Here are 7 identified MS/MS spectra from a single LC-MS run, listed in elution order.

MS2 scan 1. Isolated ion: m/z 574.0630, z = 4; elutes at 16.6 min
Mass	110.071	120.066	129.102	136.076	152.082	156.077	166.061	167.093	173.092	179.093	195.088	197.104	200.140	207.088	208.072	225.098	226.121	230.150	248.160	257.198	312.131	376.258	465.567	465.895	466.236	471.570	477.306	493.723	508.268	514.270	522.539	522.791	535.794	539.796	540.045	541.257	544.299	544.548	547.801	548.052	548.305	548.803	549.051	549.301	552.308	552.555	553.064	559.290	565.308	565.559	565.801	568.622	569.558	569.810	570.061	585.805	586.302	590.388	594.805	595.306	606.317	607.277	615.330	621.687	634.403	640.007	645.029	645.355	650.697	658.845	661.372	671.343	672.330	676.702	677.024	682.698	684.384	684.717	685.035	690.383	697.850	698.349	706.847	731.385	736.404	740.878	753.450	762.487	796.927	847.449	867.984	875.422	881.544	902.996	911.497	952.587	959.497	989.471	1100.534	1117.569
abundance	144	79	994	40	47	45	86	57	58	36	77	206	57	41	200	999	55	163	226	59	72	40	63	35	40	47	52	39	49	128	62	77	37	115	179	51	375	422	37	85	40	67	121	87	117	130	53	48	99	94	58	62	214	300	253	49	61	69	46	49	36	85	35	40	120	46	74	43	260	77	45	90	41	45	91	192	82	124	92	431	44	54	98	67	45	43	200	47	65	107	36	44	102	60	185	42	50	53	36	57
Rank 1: SHSTQSRDSINKAKYLTKKT
P(correct): 0.99
Modifications: none | Bond coverage: 13 of 19 | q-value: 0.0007 | From protein: DNA polymerase delta subunit 2 (POLD2, P49005) | Taxon: Homo sapiens | Observed mass: 2292.223 Da
Fragment matches: 110.071 (H immonium), 120.066 (y1), 136.076 (Y immonium), 197.104 (a2), 207.088 (b2-H2O), 225.098 (b2), 230.150 (y2-H2O), 248.160 (y2), 312.131 (b3), 376.258 (y3), 471.570 (b13^3), 477.306 (y4), 493.723 (b9^2), 514.270 (b14^3), 541.257 (b10-H2O^2), 552.308 (y19^4), 552.555 (y19^4 M+1), 568.622 (b15^3), 569.558 (precursor-H2O^4), 569.810 (precursor-NH3^4), 570.061 (precursor-NH3^4 M+1), 590.388 (y5), 606.317 (b16^3), 607.277 (b11^2), 640.007 (b17^3), 661.372 (y17^3), 682.698 (b18^3), 690.383 (y18^3), 697.850 (b13-H2O^2), 698.349 (b13-H2O^2 M+1), 706.847 (b13^2), 753.450 (y6), 881.544 (y7), 952.587 (y8), 959.497 (b17^2)

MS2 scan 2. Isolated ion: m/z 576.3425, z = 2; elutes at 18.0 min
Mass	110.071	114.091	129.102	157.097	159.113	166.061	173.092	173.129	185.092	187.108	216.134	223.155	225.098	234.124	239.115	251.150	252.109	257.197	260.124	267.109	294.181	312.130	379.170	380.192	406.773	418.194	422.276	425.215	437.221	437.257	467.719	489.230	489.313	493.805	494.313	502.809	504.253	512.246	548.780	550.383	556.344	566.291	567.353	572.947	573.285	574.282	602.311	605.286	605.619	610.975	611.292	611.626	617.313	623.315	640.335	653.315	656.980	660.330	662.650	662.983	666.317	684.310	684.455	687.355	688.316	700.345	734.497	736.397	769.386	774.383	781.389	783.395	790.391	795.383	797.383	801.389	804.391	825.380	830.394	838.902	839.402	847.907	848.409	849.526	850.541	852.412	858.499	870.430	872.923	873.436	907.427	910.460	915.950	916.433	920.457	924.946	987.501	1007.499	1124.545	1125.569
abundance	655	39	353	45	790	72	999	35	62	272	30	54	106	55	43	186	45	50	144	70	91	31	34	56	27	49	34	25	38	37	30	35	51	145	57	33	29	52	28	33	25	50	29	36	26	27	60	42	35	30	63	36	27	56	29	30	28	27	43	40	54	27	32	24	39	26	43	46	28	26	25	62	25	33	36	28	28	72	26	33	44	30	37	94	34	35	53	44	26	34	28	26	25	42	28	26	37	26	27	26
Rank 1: SSKDAIKKKF
P(correct): 0.90
Modifications: none | Bond coverage: 8 of 9 | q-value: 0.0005 | Observed mass: 1150.670 Da
Fragment matches: 294.181 (y2), 418.194 (b4), 422.276 (y3), 489.230 (b5), 489.313 (y8^2), 493.805 (b9^2), 602.311 (b6), 734.497 (y6), 849.526 (y7), 858.499 (b8)

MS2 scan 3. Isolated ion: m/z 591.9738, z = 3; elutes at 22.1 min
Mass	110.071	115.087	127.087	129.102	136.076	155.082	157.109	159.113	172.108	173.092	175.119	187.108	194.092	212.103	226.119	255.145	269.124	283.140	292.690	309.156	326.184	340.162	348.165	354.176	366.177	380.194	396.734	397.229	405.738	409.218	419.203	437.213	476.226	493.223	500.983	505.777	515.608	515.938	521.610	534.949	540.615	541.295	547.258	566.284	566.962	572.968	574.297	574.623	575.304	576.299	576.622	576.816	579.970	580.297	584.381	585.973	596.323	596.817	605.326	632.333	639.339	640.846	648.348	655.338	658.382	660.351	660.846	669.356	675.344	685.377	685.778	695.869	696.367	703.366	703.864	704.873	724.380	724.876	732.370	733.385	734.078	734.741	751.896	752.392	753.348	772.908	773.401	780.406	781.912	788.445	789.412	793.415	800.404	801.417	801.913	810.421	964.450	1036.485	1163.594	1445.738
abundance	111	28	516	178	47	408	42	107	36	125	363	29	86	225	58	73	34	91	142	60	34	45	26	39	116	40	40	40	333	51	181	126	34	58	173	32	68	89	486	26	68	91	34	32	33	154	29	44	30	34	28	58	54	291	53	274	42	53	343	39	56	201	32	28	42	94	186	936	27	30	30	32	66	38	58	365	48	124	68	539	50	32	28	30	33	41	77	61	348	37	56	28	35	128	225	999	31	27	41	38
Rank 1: GPGPGAGAGAAAEPEPRRR
P(correct): 0.99
Modifications: none | Bond coverage: 14 of 18 | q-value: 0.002 | From protein: Nucleoredoxin (NXN, Q6DKJ4) | Taxon: Homo sapiens | Observed mass: 1772.900 Da
Fragment matches: 127.087 (a2), 155.082 (b2), 157.109 (y1-H2O), 175.119 (y1), 194.092 (b3-H2O), 212.103 (b3), 226.119 (internal PGA), 283.140 (internal GPGA), 292.690 (y4^2), 309.156 (b4), 348.165 (b5-H2O), 354.176 (internal PGAGA), 366.177 (b5), 380.194 (internal PGPGA), 396.734 (y6-H2O^2), 397.229 (y6-NH3^2), 405.738 (y6^2), 409.218 (a6), 419.203 (b6-H2O), 437.213 (b6), 476.226 (b7-H2O), 505.777 (y8^2), 521.610 (y16^3), 540.615 (y17^3), 541.295 (y9^2), 547.258 (b8-H2O), 572.968 (y18^3), 576.816 (y10^2), 585.973 (precursor-H2O^3), 596.323 (y11-H2O^2), 596.817 (y11-NH3^2), 605.326 (y11^2), 632.333 (y12-NH3^2), 640.846 (y12^2), 660.351 (y13-H2O^2), 660.846 (y13-NH3^2), 669.356 (y13^2), 695.869 (y14-H2O^2), 696.367 (y14-NH3^2), 704.873 (y14^2), 724.380 (y15-H2O^2), 724.876 (y15-NH3^2), 733.385 (y15^2), 772.908 (y16-H2O^2), 773.401 (y16-NH3^2), 781.912 (y16^2), 800.404 (b18^2), 801.417 (y17-H2O^2), 801.913 (y17-NH3^2), 810.421 (y17^2), 964.450 (b13)

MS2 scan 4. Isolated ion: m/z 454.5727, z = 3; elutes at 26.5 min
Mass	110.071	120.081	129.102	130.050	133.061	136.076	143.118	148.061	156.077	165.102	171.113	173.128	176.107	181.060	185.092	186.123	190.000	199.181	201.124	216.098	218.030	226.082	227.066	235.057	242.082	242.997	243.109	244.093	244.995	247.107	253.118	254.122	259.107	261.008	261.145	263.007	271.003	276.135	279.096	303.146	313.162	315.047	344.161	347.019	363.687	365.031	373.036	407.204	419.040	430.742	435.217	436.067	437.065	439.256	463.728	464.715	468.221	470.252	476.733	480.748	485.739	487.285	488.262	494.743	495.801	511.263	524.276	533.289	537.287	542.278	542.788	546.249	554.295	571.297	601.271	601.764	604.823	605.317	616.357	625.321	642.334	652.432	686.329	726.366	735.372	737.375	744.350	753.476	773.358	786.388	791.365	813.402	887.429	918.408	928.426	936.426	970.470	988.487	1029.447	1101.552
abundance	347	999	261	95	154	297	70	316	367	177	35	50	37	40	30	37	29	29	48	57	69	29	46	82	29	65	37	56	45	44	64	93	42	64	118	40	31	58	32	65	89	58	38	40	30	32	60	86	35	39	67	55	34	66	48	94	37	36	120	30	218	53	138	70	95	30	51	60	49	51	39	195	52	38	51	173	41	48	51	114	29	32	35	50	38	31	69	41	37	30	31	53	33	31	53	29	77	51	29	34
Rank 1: RKDGNASGTTLLE
P(correct): 0.99
Modifications: none | Bond coverage: 7 of 12 | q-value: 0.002 | Observed mass: 1360.696 Da
Fragment matches: 130.050 (y1-H2O), 148.061 (y1), 261.145 (y2), 313.162 (b6-NH3^2), 435.217 (b9-H2O^2), 485.739 (b10-H2O^2), 494.743 (b10^2), 542.278 (b11-H2O^2), 571.297 (b5), 642.334 (b6), 786.388 (b8), 887.429 (b9), 970.470 (b10-H2O), 988.487 (b10), 1101.552 (b11)

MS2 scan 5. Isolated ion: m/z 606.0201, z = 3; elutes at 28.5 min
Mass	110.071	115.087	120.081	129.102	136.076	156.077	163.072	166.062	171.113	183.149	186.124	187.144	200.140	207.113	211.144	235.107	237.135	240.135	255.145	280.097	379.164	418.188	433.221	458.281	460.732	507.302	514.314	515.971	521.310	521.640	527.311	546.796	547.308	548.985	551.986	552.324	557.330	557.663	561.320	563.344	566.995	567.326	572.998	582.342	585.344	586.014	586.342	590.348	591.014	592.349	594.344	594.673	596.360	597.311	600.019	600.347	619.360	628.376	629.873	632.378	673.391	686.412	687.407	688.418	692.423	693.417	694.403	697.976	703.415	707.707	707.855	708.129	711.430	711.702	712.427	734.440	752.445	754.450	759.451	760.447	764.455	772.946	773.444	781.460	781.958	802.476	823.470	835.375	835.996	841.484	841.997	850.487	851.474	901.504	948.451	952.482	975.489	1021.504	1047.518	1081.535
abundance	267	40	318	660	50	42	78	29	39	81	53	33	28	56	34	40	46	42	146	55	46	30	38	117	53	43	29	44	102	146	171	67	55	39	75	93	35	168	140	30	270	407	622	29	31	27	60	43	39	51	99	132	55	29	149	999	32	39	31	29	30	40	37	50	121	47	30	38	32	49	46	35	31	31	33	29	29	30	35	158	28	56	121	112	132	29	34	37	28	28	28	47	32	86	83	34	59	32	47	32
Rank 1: [Acetyl]-SFRKVVRQSKFRHV
P(correct): 0.99
Modifications: acetylation on the N-terminus | Bond coverage: 9 of 13 | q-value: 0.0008 | From protein: Coronin-1B (CORO1B, Q9BR76) | Taxon: Homo sapiens | Observed mass: 1815.038 Da
Fragment matches: 110.071 (H immonium), 120.081 (F immonium), 237.135 (y2-H2O), 255.145 (y2), 433.221 (b3), 458.281 (b7^2), 561.320 (b4), 600.019 (precursor-H2O^3), 600.347 (precursor-NH3^3), 628.376 (y10^2), 629.873 (b10^2), 686.412 (y5), 692.423 (y11^2), 694.403 (b11-H2O^2), 703.415 (b11^2), 759.451 (b6), 772.946 (b12-NH3^2), 773.444 (y6), 781.460 (b12^2), 781.958 (b12^2 M+1), 901.504 (y7)

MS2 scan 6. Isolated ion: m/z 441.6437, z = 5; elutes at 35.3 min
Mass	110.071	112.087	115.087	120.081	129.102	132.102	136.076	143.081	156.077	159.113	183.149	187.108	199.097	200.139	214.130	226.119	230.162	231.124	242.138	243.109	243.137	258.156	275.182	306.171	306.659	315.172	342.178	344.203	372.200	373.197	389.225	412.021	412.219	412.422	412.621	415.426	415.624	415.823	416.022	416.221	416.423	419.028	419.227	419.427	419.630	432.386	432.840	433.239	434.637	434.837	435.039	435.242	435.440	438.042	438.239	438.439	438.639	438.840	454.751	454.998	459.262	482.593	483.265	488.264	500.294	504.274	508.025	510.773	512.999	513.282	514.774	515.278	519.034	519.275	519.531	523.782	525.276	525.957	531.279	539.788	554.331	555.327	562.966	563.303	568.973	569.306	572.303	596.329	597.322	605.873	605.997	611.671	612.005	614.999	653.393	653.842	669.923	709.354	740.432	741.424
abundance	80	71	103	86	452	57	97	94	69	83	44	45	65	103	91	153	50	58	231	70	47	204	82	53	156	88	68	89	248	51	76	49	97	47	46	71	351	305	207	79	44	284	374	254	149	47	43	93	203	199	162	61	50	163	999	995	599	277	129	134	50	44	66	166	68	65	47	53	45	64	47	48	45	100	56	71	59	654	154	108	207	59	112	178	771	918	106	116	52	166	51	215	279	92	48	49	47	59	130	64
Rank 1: RTNKEIRDINRVYREEL
P(correct): 0.99
Modifications: none | Bond coverage: 10 of 16 | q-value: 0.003 | From protein: Annexin A1 (ANXA1, P04083) | Taxon: Homo sapiens | Observed mass: 2203.182 Da
Fragment matches: 112.087 (R-NH3 immonium), 132.102 (y1), 136.076 (Y immonium), 230.162 (a2), 242.138 (b4-NH3^2), 243.137 (y2-H2O), 258.156 (b2), 306.171 (b5-H2O^2), 306.659 (b5-NH3^2), 315.172 (b5^2), 344.203 (a3), 372.200 (b3), 438.042 (precursor-H2O^5), 438.239 (precursor-NH3^5), 438.439 (precursor-NH3^5 M+1), 438.639 (precursor-NH3^5 M+2), 438.840 (precursor-NH3^5 M+3), 483.265 (b4-NH3), 488.264 (y11^3), 500.294 (b4), 525.957 (y12^3), 531.279 (y8-NH3^2), 539.788 (y8^2), 568.973 (y13^3), 569.306 (y13^3 M+1), 596.329 (y9^2), 611.671 (y14^3), 612.005 (y14^3 M+1), 653.842 (y10^2), 709.354 (y5)

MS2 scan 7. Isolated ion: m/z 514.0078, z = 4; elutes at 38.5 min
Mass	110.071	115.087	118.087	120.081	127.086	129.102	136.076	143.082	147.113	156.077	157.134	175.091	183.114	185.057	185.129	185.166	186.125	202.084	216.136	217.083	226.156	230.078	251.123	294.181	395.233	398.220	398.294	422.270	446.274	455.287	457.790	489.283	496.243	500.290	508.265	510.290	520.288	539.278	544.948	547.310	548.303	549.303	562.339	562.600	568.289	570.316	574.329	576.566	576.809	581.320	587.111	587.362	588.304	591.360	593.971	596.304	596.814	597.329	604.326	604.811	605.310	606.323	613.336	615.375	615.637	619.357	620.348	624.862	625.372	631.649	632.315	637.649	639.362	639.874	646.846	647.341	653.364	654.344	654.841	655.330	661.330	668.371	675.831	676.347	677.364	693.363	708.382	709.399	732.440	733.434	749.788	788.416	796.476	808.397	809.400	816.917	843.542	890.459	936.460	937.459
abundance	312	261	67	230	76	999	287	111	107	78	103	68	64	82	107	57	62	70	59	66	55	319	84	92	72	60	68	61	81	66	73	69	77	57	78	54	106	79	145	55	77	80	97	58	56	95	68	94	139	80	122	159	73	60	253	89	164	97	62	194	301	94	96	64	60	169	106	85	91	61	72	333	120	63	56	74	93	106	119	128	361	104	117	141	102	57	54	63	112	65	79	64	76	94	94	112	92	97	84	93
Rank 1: AAMFGPKGFGRGGAESHTFK
P(correct): 0.90
Modifications: none | Bond coverage: 9 of 19 | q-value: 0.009 | From protein: Cysteine-rich protein 1 (CRIP1, P50238) | Taxon: Homo sapiens | Observed mass: 2052.002 Da
Fragment matches: 110.071 (H immonium), 115.087 (a2), 120.081 (F immonium), 129.102 (y1-H2O), 143.082 (b2), 147.113 (y1), 294.181 (y2), 395.233 (y3), 544.948 (y16^3), 593.971 (y17^3), 637.649 (y18^3), 661.330 (y19^3), 675.831 (y13^2), 788.416 (y15^2), 808.397 (y16-NH3^2), 816.917 (y16^2), 890.459 (y17^2)

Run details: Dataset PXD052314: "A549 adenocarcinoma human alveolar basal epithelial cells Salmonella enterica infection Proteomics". Organisms in this study: Escherichia coli and Homo sapiens. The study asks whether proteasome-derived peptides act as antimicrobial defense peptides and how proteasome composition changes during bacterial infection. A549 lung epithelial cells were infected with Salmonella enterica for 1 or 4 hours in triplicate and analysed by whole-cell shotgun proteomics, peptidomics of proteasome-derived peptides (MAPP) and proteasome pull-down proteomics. Recorded for this sample: strain: A549; material: cells. Digestion: none; peptides measured without protease treatment. Instrument = Orbitrap Exploris 480; fragmentation = HCD.